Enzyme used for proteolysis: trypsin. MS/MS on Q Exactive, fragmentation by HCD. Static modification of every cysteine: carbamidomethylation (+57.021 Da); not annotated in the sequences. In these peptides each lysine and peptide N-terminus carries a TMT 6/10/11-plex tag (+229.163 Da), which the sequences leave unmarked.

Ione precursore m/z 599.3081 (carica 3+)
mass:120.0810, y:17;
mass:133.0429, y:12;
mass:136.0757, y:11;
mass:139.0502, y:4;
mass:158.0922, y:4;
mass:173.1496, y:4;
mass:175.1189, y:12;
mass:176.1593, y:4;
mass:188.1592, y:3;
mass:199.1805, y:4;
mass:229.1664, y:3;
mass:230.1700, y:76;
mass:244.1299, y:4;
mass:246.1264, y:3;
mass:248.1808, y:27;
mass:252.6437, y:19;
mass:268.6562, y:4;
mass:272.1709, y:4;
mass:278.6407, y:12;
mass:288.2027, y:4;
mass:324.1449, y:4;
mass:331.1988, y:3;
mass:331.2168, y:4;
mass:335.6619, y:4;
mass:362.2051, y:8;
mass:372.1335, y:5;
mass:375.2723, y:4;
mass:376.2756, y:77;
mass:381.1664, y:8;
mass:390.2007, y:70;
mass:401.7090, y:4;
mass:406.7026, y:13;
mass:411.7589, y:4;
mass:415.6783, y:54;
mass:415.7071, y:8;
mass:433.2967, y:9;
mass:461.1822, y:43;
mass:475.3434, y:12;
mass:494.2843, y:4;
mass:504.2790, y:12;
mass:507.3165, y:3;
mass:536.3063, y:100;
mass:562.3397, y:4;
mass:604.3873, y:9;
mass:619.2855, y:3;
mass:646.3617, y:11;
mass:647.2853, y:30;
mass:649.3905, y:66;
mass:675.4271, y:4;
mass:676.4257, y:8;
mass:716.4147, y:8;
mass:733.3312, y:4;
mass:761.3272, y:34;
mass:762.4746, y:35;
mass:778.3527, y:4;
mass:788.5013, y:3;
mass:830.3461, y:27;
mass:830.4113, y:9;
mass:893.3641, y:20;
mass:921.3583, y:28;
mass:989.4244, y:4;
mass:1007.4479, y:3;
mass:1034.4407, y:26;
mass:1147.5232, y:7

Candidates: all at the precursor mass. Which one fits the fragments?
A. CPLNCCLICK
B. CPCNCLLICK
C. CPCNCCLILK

B, that is, CPCNCLLICK. b and y ions matched in the spectrum: 8 for A, 11 for B and 5 for C.

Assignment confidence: confident
Matched peaks: 376.2756 -> y1; 536.3063 -> y2; 268.6562 -> y2(2+); 649.3905 -> y3; 762.4746 -> y4; 390.2007 -> b1; 647.2853 -> b3; 761.3272 -> b4; 921.3583 -> b5; 1034.4407 -> b6; 1147.5232 -> b7; 362.2051 -> a1; 619.2855 -> a3; 733.3312 -> a4; 893.3641 -> a5; 372.1335 -> PCN internal; 133.0429 -> imm C(cam); 230.1700 -> intact tag